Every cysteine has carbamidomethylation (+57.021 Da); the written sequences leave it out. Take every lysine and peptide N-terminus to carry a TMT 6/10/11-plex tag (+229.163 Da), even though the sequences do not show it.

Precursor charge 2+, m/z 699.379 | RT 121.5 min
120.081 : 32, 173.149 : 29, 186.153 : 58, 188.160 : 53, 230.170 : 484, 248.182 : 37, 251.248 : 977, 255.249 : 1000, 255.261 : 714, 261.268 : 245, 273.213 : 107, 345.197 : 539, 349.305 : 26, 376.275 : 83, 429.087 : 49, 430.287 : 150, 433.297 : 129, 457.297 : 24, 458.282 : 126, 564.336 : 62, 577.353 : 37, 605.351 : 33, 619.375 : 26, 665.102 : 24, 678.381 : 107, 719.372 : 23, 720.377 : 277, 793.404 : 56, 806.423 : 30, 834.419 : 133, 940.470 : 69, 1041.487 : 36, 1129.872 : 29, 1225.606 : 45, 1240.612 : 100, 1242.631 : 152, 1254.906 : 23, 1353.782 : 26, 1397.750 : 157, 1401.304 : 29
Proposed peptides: {"DIFDNMGK": 0.99}
Monoisotopic mass: 1396.7426 Da
Bonds covered: 7 of 7
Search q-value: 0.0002
Taxon: Cyprinodon variegatus
Residues whose order the peaks leave open: none
Matched peaks:
376.28,y(1)
433.30,y(2)
564.34,y(3)
678.38,y(4)
793.40,y(5)
940.47,y(6)
345.20,b(1)
458.28,b(2)
605.35,b(3)
720.38,b(4)
834.42,b(5)
430.29,a(2)
577.35,a(3)
806.42,a(5)
1397.75,prec
120.08,Imm-F
230.17,intact tag

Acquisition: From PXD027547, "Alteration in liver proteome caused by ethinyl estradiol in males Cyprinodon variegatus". Source species: Cyprinodon variegatus. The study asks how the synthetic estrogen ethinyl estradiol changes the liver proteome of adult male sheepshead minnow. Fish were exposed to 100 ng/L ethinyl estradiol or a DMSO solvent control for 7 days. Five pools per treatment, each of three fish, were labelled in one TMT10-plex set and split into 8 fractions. Conditions of this sample: run type: fraction series; material: liver; sex: male; TMT mix: 5 ethinyl estradiol 100 ng/L pools and 5 solvent control (DMSO) pools; time: 7 days exposure. Protease for the digest: trypsin. The mass spectrometer was LTQ Orbitrap Elite.